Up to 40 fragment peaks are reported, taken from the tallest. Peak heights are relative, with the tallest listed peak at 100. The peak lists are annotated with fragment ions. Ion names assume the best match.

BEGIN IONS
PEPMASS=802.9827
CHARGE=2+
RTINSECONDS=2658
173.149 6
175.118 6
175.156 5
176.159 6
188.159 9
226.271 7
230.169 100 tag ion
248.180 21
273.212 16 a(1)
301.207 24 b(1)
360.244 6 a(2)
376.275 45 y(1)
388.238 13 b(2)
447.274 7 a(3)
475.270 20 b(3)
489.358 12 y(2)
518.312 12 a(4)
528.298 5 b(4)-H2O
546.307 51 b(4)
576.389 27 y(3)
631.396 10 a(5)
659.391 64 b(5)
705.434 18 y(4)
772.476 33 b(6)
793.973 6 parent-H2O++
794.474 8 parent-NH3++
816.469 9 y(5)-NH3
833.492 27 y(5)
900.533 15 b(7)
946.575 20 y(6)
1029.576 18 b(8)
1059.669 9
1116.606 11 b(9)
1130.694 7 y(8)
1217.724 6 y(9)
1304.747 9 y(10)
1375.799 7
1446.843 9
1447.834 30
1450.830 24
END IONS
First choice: (+229.16)-ASSALIQESLK(+229.16)
Conf.: 99%
Mods: a TMT 6/10/11-plex tag on the N-terminus and a TMT 6/10/11-plex tag on K11
Formula: C65[13C]8H127N15[15N]2O22
Intensity explained: 81%
Bond coverage: 10 of 10
Protein's organism: Homo sapiens
Order not fixed by the main ion series: none

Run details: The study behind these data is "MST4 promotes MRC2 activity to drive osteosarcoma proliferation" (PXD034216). The sample originates from Homo sapiens. Sample details: strain: SaOS-2; material: osteosarcoma cells; tmt mix: MST4 overexpression and empty vector control, three replicates each. Enzyme used for proteolysis: trypsin. The instrument in this experiment was Orbitrap Fusion; ions were fragmented by HCD.